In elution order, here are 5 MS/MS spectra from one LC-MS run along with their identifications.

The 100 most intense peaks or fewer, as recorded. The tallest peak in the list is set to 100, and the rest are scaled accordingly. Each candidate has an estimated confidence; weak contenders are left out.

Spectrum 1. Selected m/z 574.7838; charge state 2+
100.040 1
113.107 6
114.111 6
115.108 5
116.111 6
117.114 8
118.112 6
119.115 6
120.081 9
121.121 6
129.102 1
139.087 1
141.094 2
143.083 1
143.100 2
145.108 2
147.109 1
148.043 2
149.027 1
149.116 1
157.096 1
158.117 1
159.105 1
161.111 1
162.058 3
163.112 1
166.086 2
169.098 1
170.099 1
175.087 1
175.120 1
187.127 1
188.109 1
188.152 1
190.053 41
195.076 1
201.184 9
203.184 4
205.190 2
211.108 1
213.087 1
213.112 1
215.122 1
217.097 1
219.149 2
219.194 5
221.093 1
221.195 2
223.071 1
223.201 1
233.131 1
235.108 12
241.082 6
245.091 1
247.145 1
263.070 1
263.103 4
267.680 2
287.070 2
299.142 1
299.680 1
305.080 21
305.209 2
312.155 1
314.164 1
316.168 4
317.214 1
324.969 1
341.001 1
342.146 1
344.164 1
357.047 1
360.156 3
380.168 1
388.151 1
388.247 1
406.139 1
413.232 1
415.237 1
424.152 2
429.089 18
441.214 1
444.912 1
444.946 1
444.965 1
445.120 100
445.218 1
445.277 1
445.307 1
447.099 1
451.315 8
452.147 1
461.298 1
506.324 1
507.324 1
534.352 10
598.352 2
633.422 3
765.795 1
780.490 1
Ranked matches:
1. [+42.0106]-M[+15.9949]AVAAMAGRGR [fairly confident, 90%]
Backbone bonds with an ion: 5 of 10; Order taken from the database: A2-V3, A4-A7, R9-G10
Assignments: 190.053 b(1); 117.114 tag reporter; 121.121 tag reporter; 114.111 tag reporter; 119.115 tag reporter; 118.112 tag reporter; 116.111 tag reporter; 113.107 tag reporter; 115.108 tag reporter; 162.058 a(1); 360.156 b(3); 215.122 y(2)-NH3; 342.146 b(3)-H2O; 175.120 y(1); 445.277 y(4); 388.247 y(3)

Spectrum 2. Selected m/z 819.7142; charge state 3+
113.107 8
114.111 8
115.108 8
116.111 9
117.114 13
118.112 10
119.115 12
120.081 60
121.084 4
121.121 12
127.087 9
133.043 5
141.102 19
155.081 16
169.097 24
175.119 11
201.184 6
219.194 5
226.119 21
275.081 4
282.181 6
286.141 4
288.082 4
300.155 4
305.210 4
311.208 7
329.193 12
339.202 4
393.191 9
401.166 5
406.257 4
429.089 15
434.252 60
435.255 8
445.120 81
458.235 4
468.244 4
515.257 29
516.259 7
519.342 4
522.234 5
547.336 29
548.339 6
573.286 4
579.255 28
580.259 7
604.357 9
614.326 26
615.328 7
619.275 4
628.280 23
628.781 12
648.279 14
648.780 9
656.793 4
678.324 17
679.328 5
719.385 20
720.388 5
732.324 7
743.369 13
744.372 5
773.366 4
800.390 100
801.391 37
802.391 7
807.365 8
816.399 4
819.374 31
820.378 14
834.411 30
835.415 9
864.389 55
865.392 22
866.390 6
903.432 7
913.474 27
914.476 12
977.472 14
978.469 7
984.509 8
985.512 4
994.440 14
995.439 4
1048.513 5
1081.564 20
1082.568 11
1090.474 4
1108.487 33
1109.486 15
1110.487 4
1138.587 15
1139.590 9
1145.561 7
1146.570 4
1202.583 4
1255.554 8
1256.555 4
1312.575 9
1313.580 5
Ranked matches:
1. [+304.2054]-ELGDDC[+57.0215]NFGPALGEVGEAM[+15.9949]R [confident, 99%]
Backbone bonds with an ion: 18 of 19; Order taken from the database: A18-M19
Assignments: 800.390 y(8)-CH4SO; 434.252 b(1); 864.389 y(8); 801.391 y(8)-CH4SO isotope; 1108.487 b(7); 834.411 b(5); 547.336 b(2); 515.257 y(5)-CH4SO; 579.255 y(5); 913.474 y(9)-CH4SO; 614.326 y(6)-CH4SO; 865.392 y(8) isotope; 226.119 int(GPA); 719.385 b(4); 1081.564 y(11)-CH4SO; 678.324 y(6); 1109.486 b(7) isotope; 1138.587 y(12)-CH4SO; 994.440 b(6); 977.472 y(9); 117.114 tag reporter; 743.369 y(7)-CH4SO; 121.121 tag reporter; 329.193 y(3)-CH4SO; 119.115 tag reporter; 914.476 y(9)-CH4SO isotope; 1082.568 y(11)-CH4SO isotope; 175.119 y(1); 118.112 tag reporter; 604.357 b(3); 835.415 b(5) isotope; 393.191 y(3); 1139.590 y(12)-CH4SO isotope; 1312.575 b(9); 116.111 tag reporter; 807.365 y(7); 113.107 tag reporter; 114.111 tag reporter; 984.509 y(10)-CH4SO; 115.108 tag reporter; 435.255 b(1) isotope; 1255.554 b(8); 580.259 y(5) isotope; 978.469 y(9) isotope; 802.391 y(8)-CH4SO 2nd isotope; 615.328 y(6)-CH4SO isotope; 1145.561 y(11); 516.259 y(5)-CH4SO isotope; 866.390 y(8) 2nd isotope; 282.181 int(PAL); 548.339 b(2) isotope; 133.043 immonium C(cam); 720.388 b(4) isotope; 401.166 int(LGDD); 1313.580 b(9) isotope; 679.328 y(6) isotope; 522.234 y(4); 1048.513 y(10); 744.372 y(7)-CH4SO isotope; 1110.487 b(7) 2nd isotope; 1202.583 y(12); 458.235 y(4)-CH4SO; 339.202 int(GPAL); 985.512 y(10)-CH4SO isotope; 573.286 y(11)++; 300.155 int(LGE); 995.439 b(6) isotope; 519.342 a(2); 406.257 a(1); 1146.570 y(11) isotope; 288.082 int(GDD); 468.244 int(PALGE); 1090.474 b(7)-H2O; 286.141 int(LGD); 816.399 b(5)-H2O; 1256.555 b(8) isotope; 305.210 intact tag

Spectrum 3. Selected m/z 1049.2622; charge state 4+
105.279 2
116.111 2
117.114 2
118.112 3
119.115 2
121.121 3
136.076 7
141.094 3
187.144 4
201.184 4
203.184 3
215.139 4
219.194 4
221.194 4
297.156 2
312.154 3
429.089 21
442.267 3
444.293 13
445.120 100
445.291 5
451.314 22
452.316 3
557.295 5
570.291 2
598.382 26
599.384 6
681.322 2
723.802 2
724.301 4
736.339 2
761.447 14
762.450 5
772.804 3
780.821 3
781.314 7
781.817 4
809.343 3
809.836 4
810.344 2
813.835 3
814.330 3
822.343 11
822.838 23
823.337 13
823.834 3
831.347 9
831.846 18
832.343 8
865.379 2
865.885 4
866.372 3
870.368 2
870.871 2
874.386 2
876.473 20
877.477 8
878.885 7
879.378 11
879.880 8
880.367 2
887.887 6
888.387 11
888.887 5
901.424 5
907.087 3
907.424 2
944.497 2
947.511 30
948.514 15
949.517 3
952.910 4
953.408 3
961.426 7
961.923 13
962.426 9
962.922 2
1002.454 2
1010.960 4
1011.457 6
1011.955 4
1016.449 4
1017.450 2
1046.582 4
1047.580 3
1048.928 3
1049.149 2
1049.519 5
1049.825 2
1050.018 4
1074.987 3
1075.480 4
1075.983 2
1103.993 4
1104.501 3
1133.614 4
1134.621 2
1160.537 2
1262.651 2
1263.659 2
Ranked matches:
1. [+304.2054]-HDSEQDNSDNNTIFVQGLGENVTIESVADYFK[+304.2054] [confident, 99%]
Backbone bonds with an ion: 19 of 31; Order taken from the database: S3-Q5, N7-N10, G17-I24
Assignments: 947.511 y(5); 598.382 y(2); 822.838 b(12)-NH3++; 451.314 y(1); 876.473 y(4); 948.514 y(5) isotope; 761.447 y(3); 823.337 b(12)-NH3++ isotope; 961.923 b(14)++ isotope; 879.378 b(13)-NH3++; 822.343 b(12)-H2O++; 888.387 b(13)++ isotope; 962.426 b(14)++ 2nd isotope; 831.347 b(12)++; 877.477 y(4) isotope; 879.880 b(13)-NH3++ isotope; 136.076 immonium Y; 878.885 b(13)-H2O++; 961.426 b(14)++; 1011.457 b(15)++ isotope; 599.384 y(2) isotope; 887.887 b(13)++; 901.424 b(5); 762.450 y(3) isotope; 557.295 b(2); 888.887 b(13)++ 2nd isotope; 1075.480 b(16)++ isotope; 1011.955 b(15)++ 2nd isotope; 1010.960 b(15)++; 215.139 int(TI); 1016.449 b(6); 1133.614 y(7); 952.910 b(14)-NH3++; 724.301 b(10)++ isotope; 187.144 int(TI-CO); 1046.582 y(6); 442.267 b(1); 780.821 b(11)++; 949.517 y(5) 2nd isotope; 118.112 tag reporter; 953.408 b(14)-NH3++ isotope; 823.834 b(12)-NH3++ 2nd isotope; 452.316 y(1) isotope; 121.121 tag reporter; 1047.580 y(6) isotope; 1074.987 b(16)++; 1075.983 b(16)++ 2nd isotope; 1017.450 b(6) isotope; 117.114 tag reporter; 723.802 b(10)++; 962.922 b(14)++ 3rd isotope; 1134.621 y(7) isotope; 1262.651 y(8); 119.115 tag reporter; 1263.659 y(8) isotope; 116.111 tag reporter; 880.367 b(13)-NH3++ 2nd isotope; 1002.454 b(15)-NH3++

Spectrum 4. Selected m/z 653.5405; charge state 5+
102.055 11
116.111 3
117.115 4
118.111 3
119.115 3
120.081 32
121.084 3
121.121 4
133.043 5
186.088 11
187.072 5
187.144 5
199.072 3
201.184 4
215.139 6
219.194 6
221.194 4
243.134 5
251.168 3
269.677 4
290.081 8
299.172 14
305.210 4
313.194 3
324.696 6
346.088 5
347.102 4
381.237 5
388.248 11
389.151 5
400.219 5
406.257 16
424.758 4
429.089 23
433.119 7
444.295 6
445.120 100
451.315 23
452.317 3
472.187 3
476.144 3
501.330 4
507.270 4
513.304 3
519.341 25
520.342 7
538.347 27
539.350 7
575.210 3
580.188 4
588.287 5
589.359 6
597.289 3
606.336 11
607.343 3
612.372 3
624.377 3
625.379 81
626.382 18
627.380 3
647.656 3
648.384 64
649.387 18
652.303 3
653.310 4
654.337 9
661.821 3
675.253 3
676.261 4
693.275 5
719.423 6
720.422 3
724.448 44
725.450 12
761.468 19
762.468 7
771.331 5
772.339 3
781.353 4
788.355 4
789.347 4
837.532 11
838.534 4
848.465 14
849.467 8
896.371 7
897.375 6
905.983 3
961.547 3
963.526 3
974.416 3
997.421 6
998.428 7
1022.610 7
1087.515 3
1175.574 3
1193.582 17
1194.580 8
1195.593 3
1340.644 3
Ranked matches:
1. [+304.2054]-TIELSDDDFLGEC[+57.0215]EVTLGQIVSSK[+304.2054] [confident, 99%]
Backbone bonds with an ion: 14 of 23; Order taken from the database: S5-D6, G11-L17, G18-Q19
Assignments: 625.379 y(3); 648.384 b(3); 724.448 y(4); 538.347 y(2); 519.341 b(2); 451.315 y(1); 761.468 b(4); 626.382 y(3) isotope; 649.387 b(3) isotope; 1193.582 b(8); 406.257 b(1); 299.172 int(LGQ); 725.450 y(4) isotope; 102.055 immonium E; 186.088 int(GQ); 837.532 y(5); 290.081 int(EC[+57.0215]); 1194.580 b(8) isotope; 762.468 b(4) isotope; 433.119 int(SDDD); 1022.610 y(7); 539.350 y(2) isotope; 520.342 y(2)-H2O; 215.139 int(TL); 346.088 int(DDD); 187.072 int(GE); 389.151 int(C[+57.0215]EV); 133.043 immonium C(cam); 187.144 int(TL-CO); 400.219 int(TLGQ); 243.134 int(IE); 117.115 tag reporter; 347.102 int(GEC[+57.0215]); 501.330 b(2)-H2O; 269.677 y(2)++; 305.210 intact tag; 838.534 y(5) isotope; 121.121 tag reporter; 313.194 y(3)++; 116.111 tag reporter; 452.317 y(1) isotope; 119.115 tag reporter; 476.144 int(GEC[+57.0215]E); 905.983 y(14)++; 118.111 tag reporter; 627.380 y(3) 2nd isotope; 1175.574 b(8)-H2O; 1340.644 b(9); 963.526 b(6); 1195.593 b(8) 2nd isotope

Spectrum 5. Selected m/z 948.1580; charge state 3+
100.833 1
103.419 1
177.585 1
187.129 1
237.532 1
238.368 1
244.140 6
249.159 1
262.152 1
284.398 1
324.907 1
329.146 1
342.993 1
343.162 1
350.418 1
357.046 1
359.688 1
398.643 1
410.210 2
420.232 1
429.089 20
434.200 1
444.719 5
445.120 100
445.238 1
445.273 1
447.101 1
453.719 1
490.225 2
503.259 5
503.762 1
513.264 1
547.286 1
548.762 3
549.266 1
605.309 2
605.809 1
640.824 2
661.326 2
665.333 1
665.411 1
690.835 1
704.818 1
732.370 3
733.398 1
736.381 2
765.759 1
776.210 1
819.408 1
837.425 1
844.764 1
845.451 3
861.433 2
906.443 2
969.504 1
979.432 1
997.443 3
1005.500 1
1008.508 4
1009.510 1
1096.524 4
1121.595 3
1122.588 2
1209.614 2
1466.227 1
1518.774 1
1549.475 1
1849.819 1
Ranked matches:
1. [+304.2054]-DGSTATC[+57.0215]VLAVDNILYIANLGDSR [confident, 99%]
Backbone bonds with an ion: 15 of 23; Order taken from the database: G2-T4, A10-I14, G21-D22, S23-R24
Assignments: 244.140 y(2)-H2O; 1096.524 b(8); 1008.508 y(9); 997.443 b(7); 845.451 y(8); 1121.595 y(10); 732.370 y(7); 1122.588 y(10) isotope; 736.381 b(5); 661.326 y(6); 1209.614 b(9); 420.232 b(1); 837.425 b(6); 819.408 b(6)-H2O; 1009.510 y(9) isotope; 434.200 y(4); 547.286 y(5); 979.432 b(7)-H2O; 343.162 int(DNI); 262.152 y(2); 665.333 b(4); 329.146 int(VDN)

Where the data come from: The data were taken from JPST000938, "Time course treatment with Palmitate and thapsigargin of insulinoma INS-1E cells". The biological source of the sample is Rattus rattus. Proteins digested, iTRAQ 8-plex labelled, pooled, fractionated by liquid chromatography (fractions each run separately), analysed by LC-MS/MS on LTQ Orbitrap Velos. The protease used was trypsin. Which instrument and fragmentation? LTQ Orbitrap Velos and HCD.